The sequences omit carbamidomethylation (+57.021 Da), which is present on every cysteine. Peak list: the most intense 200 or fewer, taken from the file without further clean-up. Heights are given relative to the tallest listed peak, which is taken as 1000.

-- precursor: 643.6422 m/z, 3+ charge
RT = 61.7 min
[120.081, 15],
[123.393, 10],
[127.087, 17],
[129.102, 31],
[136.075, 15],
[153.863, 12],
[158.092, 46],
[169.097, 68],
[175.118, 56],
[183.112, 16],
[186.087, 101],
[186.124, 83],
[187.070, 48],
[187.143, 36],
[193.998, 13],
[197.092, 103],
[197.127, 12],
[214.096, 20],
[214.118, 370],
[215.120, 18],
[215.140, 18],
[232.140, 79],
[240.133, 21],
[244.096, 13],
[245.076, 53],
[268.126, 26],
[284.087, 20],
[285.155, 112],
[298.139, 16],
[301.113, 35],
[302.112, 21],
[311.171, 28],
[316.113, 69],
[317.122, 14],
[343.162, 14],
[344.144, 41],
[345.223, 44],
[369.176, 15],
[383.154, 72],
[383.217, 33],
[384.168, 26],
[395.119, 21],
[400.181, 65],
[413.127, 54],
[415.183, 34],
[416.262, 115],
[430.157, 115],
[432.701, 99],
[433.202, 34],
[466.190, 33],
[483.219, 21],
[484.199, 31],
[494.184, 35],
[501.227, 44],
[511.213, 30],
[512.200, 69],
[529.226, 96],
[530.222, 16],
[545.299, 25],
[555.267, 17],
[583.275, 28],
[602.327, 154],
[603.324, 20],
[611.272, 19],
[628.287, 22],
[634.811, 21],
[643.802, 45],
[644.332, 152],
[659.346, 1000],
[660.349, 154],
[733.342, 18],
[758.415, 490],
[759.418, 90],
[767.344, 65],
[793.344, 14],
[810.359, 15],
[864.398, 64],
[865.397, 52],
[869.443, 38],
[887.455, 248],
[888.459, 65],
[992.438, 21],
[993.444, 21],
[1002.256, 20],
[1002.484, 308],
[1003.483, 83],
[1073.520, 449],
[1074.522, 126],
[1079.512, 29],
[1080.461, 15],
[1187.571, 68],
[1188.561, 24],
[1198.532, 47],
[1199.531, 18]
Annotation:
- immonium F, 120.081
- y(1)-NH3+, 158.092
- y(1)+, 175.118
- a(2)+, 187.143
- b(2)-H2O+, 197.127
- b(2)+, 215.140
- y(3)+, 383.217
- y(7)++, 384.168
- y(8)++, 432.701
- y(8)++ 13C, 433.202
- y(5)+, 555.267
- b(8)-H2O+, 733.342
- y(7)+, 767.344
- y(8)+, 864.398
- y(8)+ 13C, 865.397
- y(10)+, 992.438
- y(10)+ 13C, 993.444
First choice: LTSGGSFTVSGAPPDGDHAR, probability 90%
Calculated mass: 1927.9024 Da
Explained intensity: 9%
Bond coverage: 7 of 19
From protein: Chloride channel accessory 3B (Clca3b, E9PUL3)
Stretches of unproven order: L1-T2, S3-S10, G11-A12, P14-D15, G16-D17, H18-A19
Another precursor seems to contribute: VNADEVGGEALGR, charge 2, m/z 643.82; its peaks: b(2)+ 214.118, y(2)+ 232.140, b(3)+ 285.155, y(3)+ 345.223, b(4)+ 400.181, y(4)+ 416.262, b(5)+ 529.226, y(6)+ 602.327, y(7)+ 659.346, y(8)+ 758.415, y(9)+ 887.455, y(10)+ 1002.484, y(11)+ 1073.520, y(12)+ 1187.571

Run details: In terms of species, the sample is from Mus musculus. Sample conditions: genotype: wild type; material: intestine; extract: integral membrane fraction (carbonate-extracted); time: adult. The proteins underwent trypsin digestion.